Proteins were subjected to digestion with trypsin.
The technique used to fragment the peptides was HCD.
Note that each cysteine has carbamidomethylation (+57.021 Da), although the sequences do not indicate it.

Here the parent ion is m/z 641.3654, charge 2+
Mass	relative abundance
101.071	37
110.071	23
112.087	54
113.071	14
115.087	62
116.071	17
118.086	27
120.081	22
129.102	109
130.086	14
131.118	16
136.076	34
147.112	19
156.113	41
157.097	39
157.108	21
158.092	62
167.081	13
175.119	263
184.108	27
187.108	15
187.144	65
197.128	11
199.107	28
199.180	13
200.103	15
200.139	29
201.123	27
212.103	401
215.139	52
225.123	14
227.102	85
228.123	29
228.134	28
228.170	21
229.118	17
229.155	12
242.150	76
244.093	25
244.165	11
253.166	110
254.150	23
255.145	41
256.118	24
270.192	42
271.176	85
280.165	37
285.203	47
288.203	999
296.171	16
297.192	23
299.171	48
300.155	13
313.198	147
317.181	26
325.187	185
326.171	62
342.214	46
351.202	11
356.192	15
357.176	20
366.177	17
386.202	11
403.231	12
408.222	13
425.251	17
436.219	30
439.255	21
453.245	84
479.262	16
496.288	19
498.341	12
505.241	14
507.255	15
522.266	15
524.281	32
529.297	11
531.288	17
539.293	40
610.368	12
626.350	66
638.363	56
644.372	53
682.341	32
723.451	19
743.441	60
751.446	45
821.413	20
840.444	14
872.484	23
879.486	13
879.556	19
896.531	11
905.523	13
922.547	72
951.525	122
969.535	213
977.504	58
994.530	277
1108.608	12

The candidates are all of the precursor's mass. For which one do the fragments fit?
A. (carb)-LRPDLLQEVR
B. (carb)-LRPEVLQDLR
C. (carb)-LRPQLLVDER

Option B, (carb)-LRPEVLQDLR.

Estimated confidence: near certain
Peak labels: 175.12 [y1 +R], 288.20 [y2 +L], 403.23 [y3 +D], 531.29 [y4 +Q], 644.37 [y5 +L], 743.44 [y6 +V], 872.48 [y7 +E], 969.54 [y8 +P], 157.10 [b1 +(carb)-L], 313.20 [b2 +R], 539.29 [b4 +PE], 638.36 [b5 +V], 751.45 [b6 +L], 994.53 [b8 +QD], 157.11 [y1-H2O], 158.09 [y1-NH3], 270.19 [y2-H2O], 271.18 [y2-NH3], 386.20 [y3-NH3], 951.53 [y8-H2O], 1108.61 [y9-NH3], 296.17 [b2-NH3], 522.27 [b4-NH3], 977.50 [b8-NH3], 129.10 [a1], 285.20 [a2], 610.37 [a5], 723.45 [a6], 199.11 [PE-CO internal], 201.12 [EV-CO internal], 227.10 [PE internal], 229.12 [EV internal], 242.15 [LQ internal], 244.09 [QD internal], 326.17 [PEV internal], 357.18 [LQD internal], 439.26 [PEVL internal], 682.34 [PEVLQD internal], 101.07 [immonium Q], 112.09 [immonium R-NH3]